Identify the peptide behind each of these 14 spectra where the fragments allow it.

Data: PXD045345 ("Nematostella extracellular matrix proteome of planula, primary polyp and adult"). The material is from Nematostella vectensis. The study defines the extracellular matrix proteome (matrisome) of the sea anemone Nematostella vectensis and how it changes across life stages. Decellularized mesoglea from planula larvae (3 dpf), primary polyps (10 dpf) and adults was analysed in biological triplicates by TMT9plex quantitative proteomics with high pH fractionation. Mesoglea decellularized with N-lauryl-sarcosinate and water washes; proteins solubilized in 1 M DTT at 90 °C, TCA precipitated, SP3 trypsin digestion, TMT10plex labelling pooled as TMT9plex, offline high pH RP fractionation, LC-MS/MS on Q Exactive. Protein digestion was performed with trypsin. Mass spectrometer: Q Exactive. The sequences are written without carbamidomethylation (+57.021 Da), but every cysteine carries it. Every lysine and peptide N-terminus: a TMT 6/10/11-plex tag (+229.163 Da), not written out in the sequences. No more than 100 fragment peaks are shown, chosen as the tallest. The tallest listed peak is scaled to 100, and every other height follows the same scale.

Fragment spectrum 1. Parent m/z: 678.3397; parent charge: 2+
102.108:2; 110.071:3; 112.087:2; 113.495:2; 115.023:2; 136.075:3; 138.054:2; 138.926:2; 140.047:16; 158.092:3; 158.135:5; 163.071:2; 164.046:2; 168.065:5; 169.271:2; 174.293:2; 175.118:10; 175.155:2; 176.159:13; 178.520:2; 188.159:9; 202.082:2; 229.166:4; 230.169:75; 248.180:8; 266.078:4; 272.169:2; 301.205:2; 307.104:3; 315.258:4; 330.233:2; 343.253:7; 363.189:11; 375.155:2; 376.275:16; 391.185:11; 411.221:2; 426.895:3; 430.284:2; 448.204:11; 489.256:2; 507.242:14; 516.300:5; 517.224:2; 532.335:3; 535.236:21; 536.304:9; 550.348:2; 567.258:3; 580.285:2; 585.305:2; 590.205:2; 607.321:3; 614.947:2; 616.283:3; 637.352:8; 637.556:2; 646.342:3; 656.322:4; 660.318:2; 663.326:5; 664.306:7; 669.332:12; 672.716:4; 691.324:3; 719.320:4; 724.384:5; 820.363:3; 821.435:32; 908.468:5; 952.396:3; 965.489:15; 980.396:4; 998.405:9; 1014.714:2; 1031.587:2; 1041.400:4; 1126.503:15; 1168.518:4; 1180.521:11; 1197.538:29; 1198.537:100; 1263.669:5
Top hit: none found

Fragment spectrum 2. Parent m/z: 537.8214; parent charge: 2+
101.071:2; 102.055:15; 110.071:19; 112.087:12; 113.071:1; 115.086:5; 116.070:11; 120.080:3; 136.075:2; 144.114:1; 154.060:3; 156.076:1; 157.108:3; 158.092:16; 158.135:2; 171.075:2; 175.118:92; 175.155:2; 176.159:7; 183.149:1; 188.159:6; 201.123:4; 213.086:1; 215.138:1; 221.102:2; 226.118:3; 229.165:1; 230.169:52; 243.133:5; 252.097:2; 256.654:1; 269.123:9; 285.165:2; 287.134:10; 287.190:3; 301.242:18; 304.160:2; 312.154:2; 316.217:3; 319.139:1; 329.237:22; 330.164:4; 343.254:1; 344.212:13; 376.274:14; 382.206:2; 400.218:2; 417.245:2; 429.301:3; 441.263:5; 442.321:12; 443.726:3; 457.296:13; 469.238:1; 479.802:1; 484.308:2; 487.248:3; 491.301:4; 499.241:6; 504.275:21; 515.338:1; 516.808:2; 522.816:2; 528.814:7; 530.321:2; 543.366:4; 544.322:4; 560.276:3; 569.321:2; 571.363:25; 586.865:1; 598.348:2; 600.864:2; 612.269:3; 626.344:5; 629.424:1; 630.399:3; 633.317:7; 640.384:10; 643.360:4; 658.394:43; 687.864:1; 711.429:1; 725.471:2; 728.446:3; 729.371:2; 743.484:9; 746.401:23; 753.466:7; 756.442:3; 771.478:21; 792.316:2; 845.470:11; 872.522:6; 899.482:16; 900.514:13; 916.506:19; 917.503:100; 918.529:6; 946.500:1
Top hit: no peptide assigned

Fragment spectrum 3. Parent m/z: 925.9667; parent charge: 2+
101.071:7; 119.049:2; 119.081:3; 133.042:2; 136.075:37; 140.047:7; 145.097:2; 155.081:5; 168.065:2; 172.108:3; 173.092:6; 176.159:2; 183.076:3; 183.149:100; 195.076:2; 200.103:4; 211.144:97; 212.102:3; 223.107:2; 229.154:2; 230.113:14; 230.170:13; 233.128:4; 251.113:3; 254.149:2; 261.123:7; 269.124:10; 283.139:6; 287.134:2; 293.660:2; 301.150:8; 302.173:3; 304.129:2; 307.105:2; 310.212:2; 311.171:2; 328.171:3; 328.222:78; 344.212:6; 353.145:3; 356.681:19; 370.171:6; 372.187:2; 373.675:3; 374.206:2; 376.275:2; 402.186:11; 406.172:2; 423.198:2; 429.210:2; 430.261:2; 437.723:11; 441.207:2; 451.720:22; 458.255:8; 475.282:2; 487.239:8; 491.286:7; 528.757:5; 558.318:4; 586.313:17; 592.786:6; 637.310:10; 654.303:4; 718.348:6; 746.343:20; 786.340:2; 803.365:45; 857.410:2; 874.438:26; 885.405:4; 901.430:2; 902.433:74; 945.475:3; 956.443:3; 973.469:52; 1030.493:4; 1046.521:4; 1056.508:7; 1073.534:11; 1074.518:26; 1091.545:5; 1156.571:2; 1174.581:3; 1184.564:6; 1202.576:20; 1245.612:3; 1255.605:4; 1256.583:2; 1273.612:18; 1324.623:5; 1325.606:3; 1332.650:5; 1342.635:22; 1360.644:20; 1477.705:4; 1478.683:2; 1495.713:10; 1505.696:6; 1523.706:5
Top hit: NNQCGVATQASYPLV
Match probability: 99%
Peaks accounted for:
y3	328.22
y4	491.29
b1	344.21
b2	458.26
b3	586.31
b4	746.34
b5	803.37
b6	902.43
b7	973.47
b8	1074.52
b9	1202.58
b10	1273.61
b11	1360.64
b12	1523.71
y3-H2O	310.21
b5-NH3	786.34
b6-NH3	885.41
b7-NH3	956.44
b8-H2O	1056.51
b9-H2O	1184.56
b10-H2O	1255.61
b10-NH3	1256.58
b11-H2O	1342.64
b12-H2O	1505.70
a2	430.26
a3	558.32
a4	718.35
a6	874.44
a7	945.48
a8	1046.52
a9	1174.58
a10	1245.61
a11	1332.65
a12	1495.71
int. AT-CO	145.10
int. AT-H2O	155.08
int. QA-CO	172.11
int. AT	173.09
int. PL-CO	183.15
int. QA	200.10
int. PL	211.14
int. TQ-H2O	212.10
int. TQ	230.11
int. YP-CO	233.13
int. YP	261.12
int. QAS-H2O	269.12
int. ATQ-H2O	283.14
int. QAS	287.13
int. ATQ	301.15
int. ATQA	372.19
int. YPL	374.21
imm. Q	101.07
imm. C(cam)	133.04
imm. Y	136.08
tag ion	230.17

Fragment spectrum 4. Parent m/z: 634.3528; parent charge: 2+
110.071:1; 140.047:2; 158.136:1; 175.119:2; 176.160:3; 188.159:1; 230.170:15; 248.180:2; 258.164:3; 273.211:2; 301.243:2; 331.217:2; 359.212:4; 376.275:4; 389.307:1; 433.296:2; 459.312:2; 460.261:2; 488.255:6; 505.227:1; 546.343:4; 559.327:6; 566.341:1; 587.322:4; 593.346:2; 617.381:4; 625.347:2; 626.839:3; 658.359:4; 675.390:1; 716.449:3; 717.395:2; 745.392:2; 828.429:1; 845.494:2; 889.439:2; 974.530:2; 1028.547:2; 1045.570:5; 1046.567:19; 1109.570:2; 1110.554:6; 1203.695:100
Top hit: EEVASM(ox)K
Match probability: 90%
Peaks accounted for:
y1	376.28
b1	359.21
b2	488.26
b3	587.32
b4	658.36
b5	745.39
y2-CH4SO	459.31
y3-CH4SO	546.34
y4-CH4SO	617.38
y5-CH4SO	716.45
y6-CH4SO	845.49
b6-CH4SO	828.43
a1	331.22
a2	460.26
a3	559.33
a5	717.40
precursor-H2O++	625.35
tag ion	230.17

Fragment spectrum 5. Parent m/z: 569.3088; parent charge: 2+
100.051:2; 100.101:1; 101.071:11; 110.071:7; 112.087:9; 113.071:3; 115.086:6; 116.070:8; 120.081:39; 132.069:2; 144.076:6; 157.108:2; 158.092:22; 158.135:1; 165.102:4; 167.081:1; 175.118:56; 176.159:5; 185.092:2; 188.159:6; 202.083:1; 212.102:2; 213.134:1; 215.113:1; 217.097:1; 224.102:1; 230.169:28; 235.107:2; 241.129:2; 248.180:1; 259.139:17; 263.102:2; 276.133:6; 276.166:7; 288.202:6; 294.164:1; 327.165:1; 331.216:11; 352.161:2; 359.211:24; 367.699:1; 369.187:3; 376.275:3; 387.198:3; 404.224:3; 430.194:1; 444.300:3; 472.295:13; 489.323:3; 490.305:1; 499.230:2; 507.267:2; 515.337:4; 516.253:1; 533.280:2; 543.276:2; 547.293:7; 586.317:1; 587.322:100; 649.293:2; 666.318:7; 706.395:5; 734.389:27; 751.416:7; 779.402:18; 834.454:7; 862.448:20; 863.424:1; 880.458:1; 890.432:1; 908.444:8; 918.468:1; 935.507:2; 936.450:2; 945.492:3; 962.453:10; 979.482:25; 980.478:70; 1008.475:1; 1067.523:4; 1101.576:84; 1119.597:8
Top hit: ELDFQTR
Match probability: 80%
Other possibilities: another sequence or form, 20%
Peaks accounted for:
y1	175.12
y2	276.17
y3	404.22
y5	666.32
y6	779.40
b1	359.21
b2	472.30
b3	587.32
b4	734.39
b5	862.45
y1-H2O	157.11
y1-NH3	158.09
y2-NH3	259.14
y3-NH3	387.20
y4-H2O	533.28
y5-NH3	649.29
b6-H2O	945.49
a1	331.22
a2	444.30
a4	706.40
a5	834.45
int. DF-CO	235.11
int. DF	263.10
int. FQ	276.13
imm. Q	101.07
imm. R-NH3	112.09
imm. F	120.08
tag ion	230.17

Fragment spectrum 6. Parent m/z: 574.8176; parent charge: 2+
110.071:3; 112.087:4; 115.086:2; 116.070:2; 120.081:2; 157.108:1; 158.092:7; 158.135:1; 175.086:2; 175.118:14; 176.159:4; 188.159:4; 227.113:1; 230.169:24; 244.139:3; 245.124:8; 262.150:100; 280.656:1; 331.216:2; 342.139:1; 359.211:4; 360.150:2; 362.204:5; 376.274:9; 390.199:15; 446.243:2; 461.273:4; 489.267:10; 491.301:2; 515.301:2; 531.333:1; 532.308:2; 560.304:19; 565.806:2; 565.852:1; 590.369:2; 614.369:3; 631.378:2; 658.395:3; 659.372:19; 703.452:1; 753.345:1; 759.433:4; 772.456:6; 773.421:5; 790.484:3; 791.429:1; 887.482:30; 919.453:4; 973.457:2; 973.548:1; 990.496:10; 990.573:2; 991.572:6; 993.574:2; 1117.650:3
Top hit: CVAVLDSR
Match probability: 95%
Peaks accounted for:
y1	175.12
y2	262.15
y7	759.43
b1	390.20
b2	489.27
b3	560.30
b4	659.37
b5	772.46
b6	887.48
y1-H2O	157.11
y1-NH3	158.09
y2-H2O	244.14
y2-NH3	245.12
y3-NH3	360.15
a1	362.20
a2	461.27
a3	532.31
a4	631.38
precursor-H2O++	565.81
imm. R-NH3	112.09
tag ion	230.17

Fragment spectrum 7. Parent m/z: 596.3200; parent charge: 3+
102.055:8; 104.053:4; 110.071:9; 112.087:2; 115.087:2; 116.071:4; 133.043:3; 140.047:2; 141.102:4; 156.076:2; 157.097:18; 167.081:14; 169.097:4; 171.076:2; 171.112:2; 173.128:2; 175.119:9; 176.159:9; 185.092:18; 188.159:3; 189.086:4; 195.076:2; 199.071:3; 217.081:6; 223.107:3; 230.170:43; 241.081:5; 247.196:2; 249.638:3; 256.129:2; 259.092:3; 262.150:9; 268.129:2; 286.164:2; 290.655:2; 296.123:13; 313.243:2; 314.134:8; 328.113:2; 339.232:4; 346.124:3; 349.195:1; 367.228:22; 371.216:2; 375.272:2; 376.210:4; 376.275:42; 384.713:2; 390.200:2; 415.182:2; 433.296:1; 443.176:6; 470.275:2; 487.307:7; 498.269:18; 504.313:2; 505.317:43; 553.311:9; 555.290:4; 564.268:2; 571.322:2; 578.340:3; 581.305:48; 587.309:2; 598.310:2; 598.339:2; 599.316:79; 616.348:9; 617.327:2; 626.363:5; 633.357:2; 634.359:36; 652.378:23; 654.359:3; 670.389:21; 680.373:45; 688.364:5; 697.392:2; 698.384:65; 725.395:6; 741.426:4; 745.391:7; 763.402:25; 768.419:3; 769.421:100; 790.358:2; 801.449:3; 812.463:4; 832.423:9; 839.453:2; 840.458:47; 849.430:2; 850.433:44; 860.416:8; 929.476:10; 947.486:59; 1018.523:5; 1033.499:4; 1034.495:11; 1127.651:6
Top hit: HMTVAAPSEEEK
Match probability: 99%
Peaks accounted for:
y1	376.28
y2	505.32
y3	634.36
y4	763.40
y5	850.43
y6	947.49
y7	1018.52
b1	367.23
b2	498.27
b2++	249.64
b3	599.32
b4	698.38
b5	769.42
b6	840.46
y2-H2O	487.31
y3-H2O	616.35
y3-NH3	617.33
y4-H2O	745.39
y5-H2O	832.42
y6-H2O	929.48
b3-H2O	581.31
b4-H2O	680.37
b5-H2O++	376.21
a1	339.23
a2	470.28
a3	571.32
a4	670.39
a5	741.43
a6	812.46
int. AP-CO	141.10
int. PS-CO	157.10
int. PS-H2O	167.08
int. AP	169.10
int. VA	171.11
int. PS	185.09
int. SE-CO	189.09
int. SE-H2O	199.07
int. SE	217.08
int. EE-H2O	241.08
int. APS	256.13
int. EE	259.09
int. PSE-H2O	296.12
int. PSE	314.13
int. SEE-H2O	328.11
int. SEE	346.12
int. PSEE	443.18
imm. E	102.06
imm. M	104.05
imm. H	110.07
tag ion	230.17

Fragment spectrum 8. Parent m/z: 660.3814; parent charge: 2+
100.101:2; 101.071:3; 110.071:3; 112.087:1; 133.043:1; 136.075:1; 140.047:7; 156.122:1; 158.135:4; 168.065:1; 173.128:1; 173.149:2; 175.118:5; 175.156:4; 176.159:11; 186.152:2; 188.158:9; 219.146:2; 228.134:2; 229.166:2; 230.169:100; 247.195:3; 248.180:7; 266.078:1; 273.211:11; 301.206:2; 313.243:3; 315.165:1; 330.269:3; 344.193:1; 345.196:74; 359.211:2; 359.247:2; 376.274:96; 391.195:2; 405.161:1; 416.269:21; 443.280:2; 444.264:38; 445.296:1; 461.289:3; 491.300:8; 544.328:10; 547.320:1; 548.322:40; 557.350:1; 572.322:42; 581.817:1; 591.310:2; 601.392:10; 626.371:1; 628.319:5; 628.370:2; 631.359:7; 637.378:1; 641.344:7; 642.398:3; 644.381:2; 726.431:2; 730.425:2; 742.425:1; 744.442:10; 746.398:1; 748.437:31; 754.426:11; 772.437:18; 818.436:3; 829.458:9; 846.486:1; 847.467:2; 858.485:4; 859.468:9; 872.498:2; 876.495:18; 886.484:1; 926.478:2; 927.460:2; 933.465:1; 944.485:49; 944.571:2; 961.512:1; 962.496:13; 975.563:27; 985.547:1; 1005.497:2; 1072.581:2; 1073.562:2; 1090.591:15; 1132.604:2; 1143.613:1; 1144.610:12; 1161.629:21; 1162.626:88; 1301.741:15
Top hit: DVQSIGDK
Match probability: 85%
Other possibilities: another sequence or form, 15%
Peaks accounted for:
y1	376.27
y2	491.30
y3	548.32
y5	748.44
y6	876.50
y7	975.56
b1	345.20
b2	444.26
b3	572.32
b5	772.44
b6	829.46
b7	944.49
y1-NH3	359.25
y4-NH3	644.38
y5-H2O	730.43
y6-H2O	858.49
y6-NH3	859.47
b4-H2O	641.34
b5-H2O	754.43
b7-H2O	926.48
b7-NH3	927.46
a2	416.27
a3	544.33
a5	744.44
int. VQ	228.13
int. VQS	315.17
imm. Q	101.07
tag ion	230.17

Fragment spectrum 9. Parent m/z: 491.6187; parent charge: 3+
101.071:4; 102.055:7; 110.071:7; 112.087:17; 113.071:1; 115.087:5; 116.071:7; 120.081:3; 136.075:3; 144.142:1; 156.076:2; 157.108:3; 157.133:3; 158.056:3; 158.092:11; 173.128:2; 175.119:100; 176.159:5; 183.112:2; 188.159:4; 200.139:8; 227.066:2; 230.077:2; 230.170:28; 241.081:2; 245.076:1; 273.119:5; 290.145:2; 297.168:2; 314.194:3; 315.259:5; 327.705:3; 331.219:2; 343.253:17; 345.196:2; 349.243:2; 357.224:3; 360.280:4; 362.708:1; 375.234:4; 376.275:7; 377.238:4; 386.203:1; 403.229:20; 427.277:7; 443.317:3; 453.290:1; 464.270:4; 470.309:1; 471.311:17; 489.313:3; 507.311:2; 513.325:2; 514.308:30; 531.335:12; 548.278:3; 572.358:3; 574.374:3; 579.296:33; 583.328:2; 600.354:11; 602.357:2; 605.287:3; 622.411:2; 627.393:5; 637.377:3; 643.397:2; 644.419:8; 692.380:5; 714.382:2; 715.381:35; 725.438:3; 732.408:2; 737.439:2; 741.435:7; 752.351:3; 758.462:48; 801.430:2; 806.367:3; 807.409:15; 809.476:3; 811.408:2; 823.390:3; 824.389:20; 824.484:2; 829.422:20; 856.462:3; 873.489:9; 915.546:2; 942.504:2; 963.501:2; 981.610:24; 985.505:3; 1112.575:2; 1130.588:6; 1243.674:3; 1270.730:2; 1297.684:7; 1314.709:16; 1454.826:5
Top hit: IQEDDPGLK
Match probability: 35%
Other possibilities: another sequence or form, 65%
Peaks accounted for:
y1	376.28
y5	758.46
y6	873.49
y8	1130.59
b1	343.25
b2	471.31
b3	600.35
b4	715.38
y5-NH3	741.44
y6-NH3	856.46
y7-NH3	985.51
y8-H2O	1112.58
b3-NH3	583.33
a1	315.26
a2	443.32
a3	572.36
imm. Q	101.07
imm. E	102.06
tag ion	230.17

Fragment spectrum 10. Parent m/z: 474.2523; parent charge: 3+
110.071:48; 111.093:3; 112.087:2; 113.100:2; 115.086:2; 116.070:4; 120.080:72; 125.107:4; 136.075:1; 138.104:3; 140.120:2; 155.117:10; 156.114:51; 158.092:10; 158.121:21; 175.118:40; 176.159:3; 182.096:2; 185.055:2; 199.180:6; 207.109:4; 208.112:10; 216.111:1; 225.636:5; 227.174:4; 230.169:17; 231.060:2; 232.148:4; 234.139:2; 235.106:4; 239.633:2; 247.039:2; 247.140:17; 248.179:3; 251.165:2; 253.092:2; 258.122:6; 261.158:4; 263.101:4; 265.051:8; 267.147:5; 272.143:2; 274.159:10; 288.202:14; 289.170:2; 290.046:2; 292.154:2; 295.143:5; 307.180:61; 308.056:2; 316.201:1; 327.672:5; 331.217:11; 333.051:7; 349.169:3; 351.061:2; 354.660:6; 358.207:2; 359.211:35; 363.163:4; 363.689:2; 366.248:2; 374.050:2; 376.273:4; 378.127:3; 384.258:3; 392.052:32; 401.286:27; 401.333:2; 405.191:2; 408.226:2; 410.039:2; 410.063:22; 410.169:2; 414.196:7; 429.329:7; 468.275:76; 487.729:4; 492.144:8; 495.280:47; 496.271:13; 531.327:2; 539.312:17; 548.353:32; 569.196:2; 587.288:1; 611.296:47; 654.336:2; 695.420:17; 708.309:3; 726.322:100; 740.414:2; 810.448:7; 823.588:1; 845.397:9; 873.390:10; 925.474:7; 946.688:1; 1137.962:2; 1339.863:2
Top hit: EHDDFFLLR
Match probability: 99%
Peaks accounted for:
y1	175.12
y2	288.20
y3	401.29
y4	548.35
y5	695.42
y6	810.45
y7	925.47
b1	359.21
b2	496.27
b3	611.30
b4	726.32
b5	873.39
y1-NH3	158.09
y3-NH3	384.26
y4-NH3	531.33
b2-H2O++	239.63
b4-H2O	708.31
b4-H2O++	354.66
a1	331.22
a2	468.28
a5	845.40
int. LL-CO	199.18
int. LL	227.17
int. DD	231.06
int. DF-CO	235.11
int. HD	253.09
int. FL	261.16
int. DF	263.10
int. FF-CO	267.15
int. FF	295.14
int. DDF	378.13
int. FFL	408.23
int. DFF	410.17
imm. H	110.07
imm. R-NH3	112.09
imm. F	120.08
tag ion	230.17

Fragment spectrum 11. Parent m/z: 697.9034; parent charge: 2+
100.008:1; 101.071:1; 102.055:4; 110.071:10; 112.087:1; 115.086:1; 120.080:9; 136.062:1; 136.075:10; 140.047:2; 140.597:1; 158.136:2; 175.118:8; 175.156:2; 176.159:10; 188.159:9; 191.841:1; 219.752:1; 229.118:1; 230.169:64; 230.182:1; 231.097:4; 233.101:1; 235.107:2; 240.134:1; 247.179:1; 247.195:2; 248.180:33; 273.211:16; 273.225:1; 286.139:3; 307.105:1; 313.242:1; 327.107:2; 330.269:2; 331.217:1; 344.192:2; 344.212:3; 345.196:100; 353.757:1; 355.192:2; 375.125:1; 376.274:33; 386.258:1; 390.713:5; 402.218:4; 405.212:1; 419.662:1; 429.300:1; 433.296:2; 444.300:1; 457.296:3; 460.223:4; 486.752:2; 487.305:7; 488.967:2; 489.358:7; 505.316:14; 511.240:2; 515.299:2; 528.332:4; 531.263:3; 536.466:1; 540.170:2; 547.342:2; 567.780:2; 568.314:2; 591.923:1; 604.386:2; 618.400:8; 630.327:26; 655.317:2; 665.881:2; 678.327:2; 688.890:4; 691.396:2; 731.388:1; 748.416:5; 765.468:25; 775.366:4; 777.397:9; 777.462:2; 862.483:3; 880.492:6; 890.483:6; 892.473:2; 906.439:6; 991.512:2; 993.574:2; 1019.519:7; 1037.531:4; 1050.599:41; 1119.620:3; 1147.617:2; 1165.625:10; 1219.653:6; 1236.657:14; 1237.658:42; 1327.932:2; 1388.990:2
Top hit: no reliable match

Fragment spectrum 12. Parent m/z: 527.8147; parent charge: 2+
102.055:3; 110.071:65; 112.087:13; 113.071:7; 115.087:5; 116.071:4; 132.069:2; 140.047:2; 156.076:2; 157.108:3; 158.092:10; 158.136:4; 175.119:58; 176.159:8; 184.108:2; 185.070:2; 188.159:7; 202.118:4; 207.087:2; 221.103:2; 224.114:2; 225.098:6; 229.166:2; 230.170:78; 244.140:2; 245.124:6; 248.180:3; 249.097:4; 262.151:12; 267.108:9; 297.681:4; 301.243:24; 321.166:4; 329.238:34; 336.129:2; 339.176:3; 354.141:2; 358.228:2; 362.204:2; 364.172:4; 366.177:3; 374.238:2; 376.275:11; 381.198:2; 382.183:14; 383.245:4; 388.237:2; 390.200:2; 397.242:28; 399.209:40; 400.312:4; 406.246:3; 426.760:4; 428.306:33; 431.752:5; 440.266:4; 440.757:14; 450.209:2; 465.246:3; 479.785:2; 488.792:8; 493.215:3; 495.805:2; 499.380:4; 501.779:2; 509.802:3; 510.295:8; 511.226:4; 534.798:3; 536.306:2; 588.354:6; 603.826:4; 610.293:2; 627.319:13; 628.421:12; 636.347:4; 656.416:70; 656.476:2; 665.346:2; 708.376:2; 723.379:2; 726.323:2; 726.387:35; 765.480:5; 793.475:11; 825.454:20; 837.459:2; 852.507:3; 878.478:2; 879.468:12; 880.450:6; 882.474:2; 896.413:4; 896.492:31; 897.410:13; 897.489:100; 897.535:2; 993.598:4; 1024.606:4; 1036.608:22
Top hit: VVVEHSR
Match probability: 40%
Other possibilities: another sequence or form, 60%
Peaks accounted for:
y1	175.12
y2	262.15
y3	399.21
y5	627.32
y6	726.39
b1	329.24
b2	428.31
b4	656.42
b5	793.48
b5++	397.24
b6++	440.76
y1-H2O	157.11
y1-NH3	158.09
y2-H2O	244.14
y2-NH3	245.12
y3-H2O	381.20
y3-NH3	382.18
y4-NH3	511.23
y5-NH3	610.29
y6-H2O	708.38
b5-H2O++	388.24
b6-H2O++	431.75
a1	301.24
a2	400.31
a3	499.38
a4	628.42
a5	765.48
int. HS-H2O	207.09
int. HS	225.10
int. EH-H2O	249.10
int. EH	267.11
int. EHS-H2O	336.13
int. EHS	354.14
int. VEH	366.18
int. VVEH	465.25
imm. E	102.06
imm. H	110.07
imm. R-NH3	112.09
tag ion	230.17

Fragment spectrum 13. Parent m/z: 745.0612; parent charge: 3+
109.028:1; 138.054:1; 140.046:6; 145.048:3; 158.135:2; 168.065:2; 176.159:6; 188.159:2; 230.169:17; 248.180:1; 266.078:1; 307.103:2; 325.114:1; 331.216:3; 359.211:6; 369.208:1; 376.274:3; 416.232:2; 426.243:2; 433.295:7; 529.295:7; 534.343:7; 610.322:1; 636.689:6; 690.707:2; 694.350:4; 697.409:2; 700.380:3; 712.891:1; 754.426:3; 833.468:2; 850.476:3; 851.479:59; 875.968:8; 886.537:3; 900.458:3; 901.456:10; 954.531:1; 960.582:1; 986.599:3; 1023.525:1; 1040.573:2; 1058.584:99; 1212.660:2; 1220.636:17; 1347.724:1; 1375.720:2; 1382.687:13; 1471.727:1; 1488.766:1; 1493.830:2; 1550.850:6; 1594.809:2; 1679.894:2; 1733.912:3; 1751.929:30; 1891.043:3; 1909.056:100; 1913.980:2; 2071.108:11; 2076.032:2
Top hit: not identified

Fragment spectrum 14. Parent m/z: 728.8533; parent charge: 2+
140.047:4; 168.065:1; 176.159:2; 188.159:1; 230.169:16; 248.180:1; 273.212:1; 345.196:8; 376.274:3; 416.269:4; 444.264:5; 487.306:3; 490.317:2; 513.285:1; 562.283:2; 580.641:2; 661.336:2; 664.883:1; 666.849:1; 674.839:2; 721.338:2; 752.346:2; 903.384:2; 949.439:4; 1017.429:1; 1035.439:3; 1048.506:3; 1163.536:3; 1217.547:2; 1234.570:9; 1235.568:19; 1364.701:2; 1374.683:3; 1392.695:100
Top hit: not identified